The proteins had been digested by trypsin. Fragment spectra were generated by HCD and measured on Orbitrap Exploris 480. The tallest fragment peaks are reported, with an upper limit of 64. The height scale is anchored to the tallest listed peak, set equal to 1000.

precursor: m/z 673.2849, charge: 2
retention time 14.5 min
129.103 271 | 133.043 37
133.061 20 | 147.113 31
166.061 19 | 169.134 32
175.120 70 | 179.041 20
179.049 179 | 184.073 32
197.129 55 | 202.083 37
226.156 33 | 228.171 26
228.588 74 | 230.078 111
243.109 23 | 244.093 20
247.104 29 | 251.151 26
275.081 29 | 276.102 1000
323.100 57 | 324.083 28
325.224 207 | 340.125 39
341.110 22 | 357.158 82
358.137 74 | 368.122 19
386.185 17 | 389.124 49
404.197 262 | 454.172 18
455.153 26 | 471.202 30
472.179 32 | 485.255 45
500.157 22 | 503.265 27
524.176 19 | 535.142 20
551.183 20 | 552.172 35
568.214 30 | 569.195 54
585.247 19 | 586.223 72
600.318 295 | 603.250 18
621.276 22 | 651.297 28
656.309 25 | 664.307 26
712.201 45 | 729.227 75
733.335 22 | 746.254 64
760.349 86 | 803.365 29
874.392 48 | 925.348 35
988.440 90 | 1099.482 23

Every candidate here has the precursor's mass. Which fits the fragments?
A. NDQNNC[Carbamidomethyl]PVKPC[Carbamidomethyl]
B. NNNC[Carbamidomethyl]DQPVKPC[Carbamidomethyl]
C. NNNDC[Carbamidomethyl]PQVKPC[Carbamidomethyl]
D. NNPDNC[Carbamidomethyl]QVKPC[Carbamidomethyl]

Option: A; peptide: NDQNNC[Carbamidomethyl]PVKPC[Carbamidomethyl]. For the b and y ions, the match counts are 13 for A, 6 for B, 4 for C and 4 for D.

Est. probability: 99%
Fragment annotation: 276.102 -> y2+, 600.318 -> y5+, 404.197 -> y3+, 325.224 -> int PVK, 179.049 -> y1+, 230.078 -> b2+, 988.440 -> y8+, 760.349 -> y6+, 357.158 -> int C[Carbamidomethyl]PV, 729.227 -> b6-NH3+, 358.137 -> b3+, 586.223 -> b5+, 746.254 -> b6+, 197.129 -> int PV, 569.195 -> b5-NH3+, 389.124 -> int NNC[Carbamidomethyl], 874.392 -> y7+, 485.255 -> y4-H2O+, 340.125 -> b3-H2O+, 133.043 -> imm(C(cam)), 202.083 -> a2+, 925.348 -> b8-NH3+, 226.156 -> int KP, 169.134 -> int PV-CO, 472.179 -> b4+, 568.214 -> b5-H2O+, 471.202 -> int NC[Carbamidomethyl]PV, 275.081 -> int NC[Carbamidomethyl], 503.265 -> y4+, 228.171 -> int VK, 455.153 -> b4-NH3+, 243.109 -> int QN, 341.110 -> b3-NH3+, 244.093 -> int DQ, 454.172 -> b4-H2O+, 386.185 -> y3-H2O+